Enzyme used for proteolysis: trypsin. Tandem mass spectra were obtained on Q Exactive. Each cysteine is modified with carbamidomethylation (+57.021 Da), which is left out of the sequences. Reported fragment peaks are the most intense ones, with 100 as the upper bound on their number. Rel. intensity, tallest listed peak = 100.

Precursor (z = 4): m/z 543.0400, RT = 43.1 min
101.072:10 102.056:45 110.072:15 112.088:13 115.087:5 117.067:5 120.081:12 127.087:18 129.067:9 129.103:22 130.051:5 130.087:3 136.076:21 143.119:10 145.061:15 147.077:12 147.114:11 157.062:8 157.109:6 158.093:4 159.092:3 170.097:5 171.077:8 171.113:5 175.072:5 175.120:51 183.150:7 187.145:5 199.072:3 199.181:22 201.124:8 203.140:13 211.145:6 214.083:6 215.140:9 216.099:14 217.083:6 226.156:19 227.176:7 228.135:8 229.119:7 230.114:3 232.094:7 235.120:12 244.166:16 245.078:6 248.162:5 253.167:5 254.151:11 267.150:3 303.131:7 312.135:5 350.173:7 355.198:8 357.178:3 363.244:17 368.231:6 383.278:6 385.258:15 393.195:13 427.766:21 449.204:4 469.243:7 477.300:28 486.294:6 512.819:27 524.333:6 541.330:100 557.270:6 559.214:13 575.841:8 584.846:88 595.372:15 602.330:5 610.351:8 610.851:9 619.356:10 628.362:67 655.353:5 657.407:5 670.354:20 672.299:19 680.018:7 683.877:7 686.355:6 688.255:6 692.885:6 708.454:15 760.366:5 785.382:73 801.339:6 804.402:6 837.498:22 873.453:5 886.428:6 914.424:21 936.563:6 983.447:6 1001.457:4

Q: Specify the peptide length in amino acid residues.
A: Number of residues: 20.

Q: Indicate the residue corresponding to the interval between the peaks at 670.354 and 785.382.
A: Gap of 115.028 observed, consistent with residue mass 115.027 for aspartate (D).

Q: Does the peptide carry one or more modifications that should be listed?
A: None.

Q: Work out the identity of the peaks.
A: 101.07 -> int. GA-CO | 102.06 -> imm. E | 112.09 -> imm. R-NH3 | 117.07 -> int. SG-CO | 129.07 -> int. GA | 143.12 -> int. AV-CO | 145.06 -> int. SG | 147.08 -> int. SS-CO | 157.06 -> int. SS-H2O | 157.11 -> y1-H2O | 158.09 -> y1-NH3 | 171.11 -> int. AV | 175.07 -> int. SS | 175.12 -> y1 | 183.15 -> int. PL-CO | 199.07 -> int. ES-H2O | 199.18 -> a2 | 201.12 -> int. VE-CO | 211.15 -> int. PL | 214.08 -> int. SSG-H2O | 216.10 -> int. SGA | 217.08 -> int. ES | 227.18 -> b2 | 228.14 -> int. GAV | 229.12 -> int. VE | 232.09 -> int. SSG | 245.08 -> int. DE | 303.13 -> int. SSGA | 357.18 -> int. GAVE | 363.24 -> y6++ | 368.23 -> y3-NH3 | 383.28 -> b3 | 385.26 -> y3 | 393.20 -> b7++ | 427.77 -> y7++ | 449.20 -> b8-NH3++ | 477.30 -> y8++ | 512.82 -> y9++ | 524.33 -> y4-NH3 | 541.33 -> y10++ | 575.84 -> y11-H2O++ | 584.85 -> y11++ | 595.37 -> y5-NH3 | 619.36 -> y12-H2O++ | 628.36 -> y12++ | 670.35 -> b6 | 683.88 -> y13-H2O++ | 692.89 -> y13++ | 708.45 -> y6-NH3 | 785.38 -> b7 | 837.50 -> y7-NH3 | 886.43 -> a8 | 914.42 -> b8 | 936.56 -> y8-NH3 | 983.45 -> b9-H2O | 1001.46 -> b9

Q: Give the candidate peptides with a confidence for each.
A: LLRDGDDESSGAVELARPLR, 0.99

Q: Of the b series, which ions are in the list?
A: b2, b3, b6, b7, b8 and b9.

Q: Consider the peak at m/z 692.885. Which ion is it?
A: m/z 692.885 is y13++: the last 13 residues (ESSGAVELARPLR), charge 2+.